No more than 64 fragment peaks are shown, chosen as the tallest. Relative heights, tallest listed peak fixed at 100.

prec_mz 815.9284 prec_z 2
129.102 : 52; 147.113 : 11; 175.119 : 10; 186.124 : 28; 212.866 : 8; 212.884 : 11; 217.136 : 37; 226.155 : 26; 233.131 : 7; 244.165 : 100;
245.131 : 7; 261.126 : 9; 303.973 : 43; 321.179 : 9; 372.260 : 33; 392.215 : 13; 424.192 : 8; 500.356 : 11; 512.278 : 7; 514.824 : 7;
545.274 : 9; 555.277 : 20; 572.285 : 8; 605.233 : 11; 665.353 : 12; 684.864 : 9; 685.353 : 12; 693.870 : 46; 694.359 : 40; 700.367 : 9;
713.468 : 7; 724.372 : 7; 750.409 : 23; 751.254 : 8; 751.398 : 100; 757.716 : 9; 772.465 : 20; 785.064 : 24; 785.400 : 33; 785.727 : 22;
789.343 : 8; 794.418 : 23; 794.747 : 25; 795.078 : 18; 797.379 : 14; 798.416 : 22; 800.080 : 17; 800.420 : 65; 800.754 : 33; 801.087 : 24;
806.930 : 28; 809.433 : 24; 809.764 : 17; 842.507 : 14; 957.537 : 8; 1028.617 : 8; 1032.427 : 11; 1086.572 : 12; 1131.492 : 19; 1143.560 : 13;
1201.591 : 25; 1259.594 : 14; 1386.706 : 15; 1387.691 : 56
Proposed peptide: MLGKDEDENVKKPK
Match confidence: 99%
Modifications: none | Molecular formula: C69H119N19O24S | Precursor mass error: +1.6 ppm | Cleavages seen: 13 of 13 | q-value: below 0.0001
Fragment annotation:
129.102 : 52 "y1-H2O"; 147.113 : 11 "y1"; 175.119 : 10 "?"; 186.124 : 28 "int GK"; 212.866 : 8 "?"; 212.884 : 11 "?"; 217.136 : 37 "a2"; 226.155 : 26 "y2-H2O"; 233.131 : 7 "?"; 244.165 : 100 "y2";
245.131 : 7 "b2"; 261.126 : 9 "?"; 303.973 : 43 "?"; 321.179 : 9 "?"; 372.260 : 33 "y3"; 392.215 : 13 "?"; 424.192 : 8 "?"; 500.356 : 11 "y4"; 512.278 : 7 "?"; 514.824 : 7 "?";
545.274 : 9 "b5"; 555.277 : 20 "?"; 572.285 : 8 "?"; 605.233 : 11 "?"; 665.353 : 12 "y11^2"; 684.864 : 9 "y12-H2O^2"; 685.353 : 12 "b12-H2O^2"; 693.870 : 46 "y12^2"; 694.359 : 40 "?"; 700.367 : 9 "?";
713.468 : 7 "y6"; 724.372 : 7 "?"; 750.409 : 23 "y13^2"; 751.254 : 8 "?"; 751.398 : 100 "?"; 757.716 : 9 "?"; 772.465 : 20 "?"; 785.064 : 24 "?"; 785.400 : 33 "?"; 785.727 : 22 "?";
789.343 : 8 "b7"; 794.418 : 23 "?"; 794.747 : 25 "?"; 795.078 : 18 "?"; 797.379 : 14 "?"; 798.416 : 22 "?"; 800.080 : 17 "?"; 800.420 : 65 "?"; 800.754 : 33 "?"; 801.087 : 24 "?";
806.930 : 28 "prec-H2O^2"; 809.433 : 24 "?"; 809.764 : 17 "?"; 842.507 : 14 "y7"; 957.537 : 8 "y8"; 1028.617 : 8 "?"; 1032.427 : 11 "b9"; 1086.572 : 12 "y9"; 1131.492 : 19 "b10"; 1143.560 : 13 "?";
1201.591 : 25 "y10"; 1259.594 : 14 "b11"; 1386.706 : 15 "y12"; 1387.691 : 56 "b12"

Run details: The sample was taken from Homo sapiens. Sample conditions: run type: blank. The peptides result from digestion with trypsin. The mass spectrometer used was Q Exactive HF, with HCD as the fragmentation method.